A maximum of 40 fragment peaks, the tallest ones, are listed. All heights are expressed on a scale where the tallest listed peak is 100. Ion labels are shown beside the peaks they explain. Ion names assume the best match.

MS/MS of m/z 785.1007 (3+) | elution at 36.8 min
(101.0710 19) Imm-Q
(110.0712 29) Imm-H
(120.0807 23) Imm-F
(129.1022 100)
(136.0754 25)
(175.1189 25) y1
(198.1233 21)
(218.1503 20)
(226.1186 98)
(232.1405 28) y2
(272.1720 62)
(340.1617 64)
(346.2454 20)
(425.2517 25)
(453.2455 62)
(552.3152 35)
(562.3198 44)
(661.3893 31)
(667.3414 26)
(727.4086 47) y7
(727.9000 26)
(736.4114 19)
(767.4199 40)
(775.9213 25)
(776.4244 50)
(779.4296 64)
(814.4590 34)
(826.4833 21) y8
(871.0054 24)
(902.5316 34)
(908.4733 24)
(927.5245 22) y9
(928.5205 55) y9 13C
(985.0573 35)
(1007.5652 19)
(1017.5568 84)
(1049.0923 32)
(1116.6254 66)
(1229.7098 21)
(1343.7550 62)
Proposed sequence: GKTLFQKIWDAHTVGILPDGR with an M+1 precursor
Match confidence: medium, 80%
Observed mass: 2352.280 Da (M+1 peak)

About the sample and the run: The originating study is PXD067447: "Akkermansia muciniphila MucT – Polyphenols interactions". The analysed material came from Akkermansia muciniphila ATCC BAA-835. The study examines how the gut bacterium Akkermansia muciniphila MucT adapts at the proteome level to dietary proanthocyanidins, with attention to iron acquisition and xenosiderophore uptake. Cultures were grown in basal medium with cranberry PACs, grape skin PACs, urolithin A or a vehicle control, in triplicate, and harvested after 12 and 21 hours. The sample: strain: MucT (ATCC BAA-835); material: cells; medium: basal medium; treatment: vehicle control; time: 21 h. Proteins were proteolysed with trypsin. Fragmentation by HCD; spectra measured on Orbitrap Exploris 480.